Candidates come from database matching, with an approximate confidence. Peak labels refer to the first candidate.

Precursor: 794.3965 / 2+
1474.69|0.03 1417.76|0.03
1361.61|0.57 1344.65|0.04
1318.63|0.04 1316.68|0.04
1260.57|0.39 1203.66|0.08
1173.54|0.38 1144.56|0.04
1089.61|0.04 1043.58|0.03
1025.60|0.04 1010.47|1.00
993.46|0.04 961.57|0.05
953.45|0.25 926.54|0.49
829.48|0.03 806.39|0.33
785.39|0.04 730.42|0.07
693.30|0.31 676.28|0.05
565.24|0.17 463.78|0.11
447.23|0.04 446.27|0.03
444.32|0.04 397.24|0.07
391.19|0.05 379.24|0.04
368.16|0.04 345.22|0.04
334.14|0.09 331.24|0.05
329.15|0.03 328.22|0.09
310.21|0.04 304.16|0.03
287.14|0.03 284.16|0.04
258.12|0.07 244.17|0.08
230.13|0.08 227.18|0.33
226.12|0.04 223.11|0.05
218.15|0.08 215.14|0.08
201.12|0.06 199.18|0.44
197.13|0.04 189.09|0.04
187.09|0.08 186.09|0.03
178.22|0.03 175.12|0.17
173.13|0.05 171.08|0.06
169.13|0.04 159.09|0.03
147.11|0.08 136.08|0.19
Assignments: 175.12 -> y1 +R; 304.16 -> y2 +E; 391.19 -> y3 +S; 565.24 -> y4 +C(+71.04); 693.30 -> y5 +Q; 806.39 -> y6 +I; 953.45 -> y7 +F; 1010.47 -> y8 +G; 1173.54 -> y9 +Y; 1260.57 -> y10 +S; 1361.61 -> y11 +T; 1474.69 -> y12 +L; 227.18 -> b2 +LL; 328.22 -> b3 +T; 287.14 -> y2-NH3; 676.28 -> y5-NH3; 310.21 -> b3-H2O; 397.24 -> b4-H2O; 199.18 -> a2; 785.39 -> p-H2O(2+); 171.08 -> internal TS-H2O; 189.09 -> internal TS; 197.13 -> internal LT-H2O; 215.14 -> internal LT; 368.16 -> internal YGF; 136.08 -> Imm-Y
Candidate: LLTSYGFIQC(+71.04)SER
Certainty: 90%
Formula: C70H110N18O22S
Bond coverage: 12 of 12
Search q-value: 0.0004
Stretches of unproven order: none

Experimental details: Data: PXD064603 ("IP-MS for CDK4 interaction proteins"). The specimen is from Homo sapiens. Sample conditions: strain: HEK-293T; material: cells; genotype: Flag empty vector; treatment: anti-Flag immunoprecipitation; time: 48 h after transfection; extract: Flag M2-agarose pull-down, SDS-PAGE. Protease for the digest: trypsin. Recorded with HCD fragmentation (instrument: Orbitrap Fusion Lumos).